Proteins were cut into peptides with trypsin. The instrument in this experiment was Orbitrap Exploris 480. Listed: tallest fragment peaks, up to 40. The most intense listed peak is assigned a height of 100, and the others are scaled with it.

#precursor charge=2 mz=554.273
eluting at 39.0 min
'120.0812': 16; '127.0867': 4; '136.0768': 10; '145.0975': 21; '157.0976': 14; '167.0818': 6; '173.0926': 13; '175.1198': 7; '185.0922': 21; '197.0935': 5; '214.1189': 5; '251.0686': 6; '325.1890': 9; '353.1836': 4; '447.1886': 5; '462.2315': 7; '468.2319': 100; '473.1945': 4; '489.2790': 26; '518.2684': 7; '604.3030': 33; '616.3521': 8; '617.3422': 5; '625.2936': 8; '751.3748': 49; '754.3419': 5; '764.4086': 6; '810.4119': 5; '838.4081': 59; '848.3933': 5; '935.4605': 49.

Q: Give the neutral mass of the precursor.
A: 1106.531 Da; that is (m/z − 1.00728) times 2.

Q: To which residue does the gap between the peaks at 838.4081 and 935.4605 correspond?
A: The difference is 97.0524, which corresponds to proline (P), residue mass 97.0528.

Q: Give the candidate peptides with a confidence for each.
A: ATPSFDGSGLR [very high]

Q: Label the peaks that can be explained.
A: y9++ at 468.2319; y8 at 838.4081; y9 at 935.4605; y7 at 751.3748; y6 at 604.3030; y5 at 489.2790; internal-PS at 185.0922; a2 at 145.0975; imm(F) at 120.0812; internal-PS-CO at 157.0976; b2 at 173.0926; y1 at 175.1198; internal-PS-H2O at 167.0818; internal-PSFD at 447.1886

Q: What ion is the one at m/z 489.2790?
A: The ion at m/z 489.2790 is y5, corresponding to the last 5 residues (GSGLR), charge 1+.

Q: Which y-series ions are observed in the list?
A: y1, y5, y6, y7, y8 and y9.

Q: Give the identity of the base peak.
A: m/z: 468.2319 | Ion: y9++ | Description: the last 9 residues (PSFDGSGLR), charge 2+